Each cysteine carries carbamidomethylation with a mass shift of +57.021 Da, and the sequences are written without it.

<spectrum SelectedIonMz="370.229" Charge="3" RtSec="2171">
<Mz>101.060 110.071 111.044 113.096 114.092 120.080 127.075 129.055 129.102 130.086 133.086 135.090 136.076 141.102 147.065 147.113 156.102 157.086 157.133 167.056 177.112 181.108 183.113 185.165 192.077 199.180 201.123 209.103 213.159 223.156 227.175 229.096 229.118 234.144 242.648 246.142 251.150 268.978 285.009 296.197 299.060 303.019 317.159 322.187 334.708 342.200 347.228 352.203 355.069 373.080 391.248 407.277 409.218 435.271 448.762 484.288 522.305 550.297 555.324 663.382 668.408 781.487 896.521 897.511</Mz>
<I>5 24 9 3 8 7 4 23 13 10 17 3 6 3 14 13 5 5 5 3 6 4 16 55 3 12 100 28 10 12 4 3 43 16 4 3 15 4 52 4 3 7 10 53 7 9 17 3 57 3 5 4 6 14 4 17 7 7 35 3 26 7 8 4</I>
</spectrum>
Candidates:
1) VLLVEHALSK [0.90]
2) VLLVEAHLSK [0.05]
These differ by one swap of neighbours.
Calculated mass: 1107.6652 Da
Explained intensity: 42%
Bond coverage: 5 of 9
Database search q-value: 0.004
Specificity: one end was not made by the enzyme
Order taken from the database: V1-L2, L3-E5, H6-A7
Peak assignments, taking the likeliest candidate: 110.071 immonium H; 129.102 y1-H2O; 130.086 y1-NH3; 147.113 y1; 185.165 a2; 201.123 y4-NH3 2+; 213.159 b2; 234.144 y2; 322.187 internal HAL; 342.200 internal LVE; 347.228 y3; 409.218 internal HALS; 448.762 y8 2+; 555.324 y5; 896.521 y8

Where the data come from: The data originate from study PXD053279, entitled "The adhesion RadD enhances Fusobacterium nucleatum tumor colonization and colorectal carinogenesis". In terms of species, the sample is from Homo sapiens. The study asks which human colorectal cancer cell surface receptor binds the Fusobacterium nucleatum adhesin RadD. Biotinylated membrane proteins from wild type or radD-deleted F. nucleatum were immobilised on streptavidin resin as bait and incubated with HCT116 cell membrane proteins. The bound proteins were then identified by mass spectrometry. Surface biotinylated F. nucleatum membrane proteins were bound to streptavidin agarose and incubated with HCT116 membrane proteins. Eluates were reduced, alkylated and trypsin digested, then analysed on a Q Exactive HF. Sample details: strain: HCT116 (prey membrane proteins); material: streptavidin pull-down eluate; genotype: radD deletion F. nucleatum bait; treatment: bait: biotinylated F. nucleatum membrane proteins. Digestion was done with trypsin. Fragmentation by HCD; spectra measured on Q Exactive HF.